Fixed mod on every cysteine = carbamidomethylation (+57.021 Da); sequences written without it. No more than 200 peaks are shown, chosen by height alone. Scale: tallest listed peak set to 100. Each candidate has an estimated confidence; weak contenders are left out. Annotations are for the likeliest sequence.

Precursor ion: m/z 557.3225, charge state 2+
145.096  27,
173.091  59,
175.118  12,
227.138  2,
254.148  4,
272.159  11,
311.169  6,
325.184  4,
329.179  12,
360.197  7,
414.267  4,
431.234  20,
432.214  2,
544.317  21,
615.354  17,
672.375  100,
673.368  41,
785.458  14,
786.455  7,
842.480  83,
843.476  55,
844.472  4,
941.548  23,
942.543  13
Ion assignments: 145.096 a_2, 173.091 b_2, 175.118 y_1, 254.148 b_3-H2O, 272.159 b_3, 311.169 b_4-H2O, 329.179 b_4, 360.197 y_3, 431.234 y_4, 544.317 y_5, 615.354 y_6, 672.375 y_7, 785.458 y_8, 786.455 y_8 iso1, 842.480 y_9, 843.476 y_9 iso1, 844.472 y_9 iso2, 941.548 y_10, 942.543 y_10 iso1
Interpretation: TAVGLGALAANR - confident
Modifications: none; Calculated mass: 1112.6302 Da; Precursor error: +0.2 ppm; Share of listed intensity explained: 91%; Residues whose order the peaks leave open: T1-A2, A10-N11

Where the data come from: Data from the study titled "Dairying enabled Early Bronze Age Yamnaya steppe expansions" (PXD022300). Digestion protease: trypsin. Tandem mass spectra were obtained on Q Exactive HF.